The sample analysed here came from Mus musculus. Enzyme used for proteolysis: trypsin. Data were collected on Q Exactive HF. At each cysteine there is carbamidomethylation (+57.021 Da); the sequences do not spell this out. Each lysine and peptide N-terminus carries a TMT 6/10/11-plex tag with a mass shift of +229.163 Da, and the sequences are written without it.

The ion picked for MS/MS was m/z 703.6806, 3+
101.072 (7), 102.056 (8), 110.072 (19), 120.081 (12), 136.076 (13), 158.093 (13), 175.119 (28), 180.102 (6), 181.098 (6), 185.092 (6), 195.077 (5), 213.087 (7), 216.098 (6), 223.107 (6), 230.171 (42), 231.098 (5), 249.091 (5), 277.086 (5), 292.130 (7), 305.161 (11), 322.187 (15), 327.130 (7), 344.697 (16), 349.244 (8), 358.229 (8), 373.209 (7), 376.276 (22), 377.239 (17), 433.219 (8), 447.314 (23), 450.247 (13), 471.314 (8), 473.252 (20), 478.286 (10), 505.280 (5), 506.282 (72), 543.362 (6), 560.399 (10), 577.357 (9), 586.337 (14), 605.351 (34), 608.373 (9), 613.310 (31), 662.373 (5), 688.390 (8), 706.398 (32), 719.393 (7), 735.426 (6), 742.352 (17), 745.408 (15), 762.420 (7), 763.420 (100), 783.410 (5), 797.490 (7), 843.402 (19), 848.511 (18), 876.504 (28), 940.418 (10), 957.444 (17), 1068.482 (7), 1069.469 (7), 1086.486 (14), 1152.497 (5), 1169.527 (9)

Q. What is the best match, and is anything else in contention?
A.
1. FEVTGLM(+15.99)ENTEYQFR (confidence 99%)

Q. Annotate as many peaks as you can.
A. 101.072: Q immonium; 102.056: E immonium; 120.081: F immonium; 136.076: Y immonium; 158.093: y1-NH3; 175.119: y1; 213.087: internal TE-H2O; 216.098: internal NT; 230.171: cleaved tag; 231.098: internal TE; 249.091: internal M(+15.99)E-CO; 277.086: internal M(+15.99)E; 292.130: internal YQ; 305.161: y2-NH3; 322.187: y2; 349.244: a1; 377.239: b1; 433.219: y3-NH3; 450.247: y3; 478.286: a2; 506.282: b2; 577.357: a3; 605.351: b3; 613.310: y4; 688.390: b4-H2O; 706.398: b4; 735.426: a5; 742.352: y5; 745.408: b5-H2O; 763.420: b5; 843.402: y6; 848.511: a6; 876.504: b6; 940.418: y7-NH3; 957.444: y7; 1068.482: y8-H2O; 1069.469: y8-NH3; 1086.486: y8; 1169.527: y9-CH4SO

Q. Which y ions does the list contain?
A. y1, y2, y3, y4, y5, y6, y7 and y8.